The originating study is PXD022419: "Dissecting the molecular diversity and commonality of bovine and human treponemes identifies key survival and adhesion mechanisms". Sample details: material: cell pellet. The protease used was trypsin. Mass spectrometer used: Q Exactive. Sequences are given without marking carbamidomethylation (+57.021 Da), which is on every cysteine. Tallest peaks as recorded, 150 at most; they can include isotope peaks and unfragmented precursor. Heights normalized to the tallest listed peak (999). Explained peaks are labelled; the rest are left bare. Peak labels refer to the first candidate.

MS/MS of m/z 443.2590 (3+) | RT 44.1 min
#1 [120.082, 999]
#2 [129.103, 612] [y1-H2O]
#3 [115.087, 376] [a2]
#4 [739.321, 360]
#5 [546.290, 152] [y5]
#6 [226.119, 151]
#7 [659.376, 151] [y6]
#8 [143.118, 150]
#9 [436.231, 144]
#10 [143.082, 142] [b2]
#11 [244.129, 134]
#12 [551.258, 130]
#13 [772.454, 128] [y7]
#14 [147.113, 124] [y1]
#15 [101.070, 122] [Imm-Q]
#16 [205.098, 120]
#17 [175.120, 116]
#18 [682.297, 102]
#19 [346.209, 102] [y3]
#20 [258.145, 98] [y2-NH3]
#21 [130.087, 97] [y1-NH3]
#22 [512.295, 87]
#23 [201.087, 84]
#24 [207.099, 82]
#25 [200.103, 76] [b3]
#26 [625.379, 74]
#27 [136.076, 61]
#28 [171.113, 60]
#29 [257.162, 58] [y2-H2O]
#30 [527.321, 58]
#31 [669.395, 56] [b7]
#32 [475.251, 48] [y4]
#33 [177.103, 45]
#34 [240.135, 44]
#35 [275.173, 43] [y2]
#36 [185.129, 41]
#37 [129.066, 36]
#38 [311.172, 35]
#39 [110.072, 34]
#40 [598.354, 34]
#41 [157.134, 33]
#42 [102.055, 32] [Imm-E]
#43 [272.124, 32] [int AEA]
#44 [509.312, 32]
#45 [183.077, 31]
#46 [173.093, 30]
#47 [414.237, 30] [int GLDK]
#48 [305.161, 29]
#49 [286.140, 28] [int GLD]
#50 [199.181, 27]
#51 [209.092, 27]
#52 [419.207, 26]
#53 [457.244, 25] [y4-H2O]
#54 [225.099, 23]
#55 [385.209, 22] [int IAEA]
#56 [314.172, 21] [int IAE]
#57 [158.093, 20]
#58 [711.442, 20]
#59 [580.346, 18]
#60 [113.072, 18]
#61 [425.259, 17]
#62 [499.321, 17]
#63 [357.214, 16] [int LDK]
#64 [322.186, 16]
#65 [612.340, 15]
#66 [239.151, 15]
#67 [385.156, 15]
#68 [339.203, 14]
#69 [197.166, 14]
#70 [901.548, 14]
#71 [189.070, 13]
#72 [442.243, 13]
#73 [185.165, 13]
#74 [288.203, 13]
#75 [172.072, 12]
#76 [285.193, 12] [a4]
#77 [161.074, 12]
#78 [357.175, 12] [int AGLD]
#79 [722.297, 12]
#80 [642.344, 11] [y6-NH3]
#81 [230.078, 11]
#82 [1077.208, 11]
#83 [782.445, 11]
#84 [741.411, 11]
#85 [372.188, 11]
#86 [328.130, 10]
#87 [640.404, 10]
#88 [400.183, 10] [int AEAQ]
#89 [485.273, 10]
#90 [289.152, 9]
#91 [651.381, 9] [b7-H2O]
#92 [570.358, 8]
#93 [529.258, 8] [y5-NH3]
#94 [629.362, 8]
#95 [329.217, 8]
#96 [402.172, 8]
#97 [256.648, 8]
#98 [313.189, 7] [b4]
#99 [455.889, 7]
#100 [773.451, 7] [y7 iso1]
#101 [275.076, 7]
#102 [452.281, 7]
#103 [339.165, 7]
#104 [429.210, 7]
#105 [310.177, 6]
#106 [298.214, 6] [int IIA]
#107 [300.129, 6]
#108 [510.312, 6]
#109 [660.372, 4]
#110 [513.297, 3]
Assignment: AAGLDKIIAEAQK, probability 99%
Modifications: none
Formula: C58H102N16O19
Explained intensity: 40%
Bond coverage: 10 of 12
Observed mass: 1326.755 Da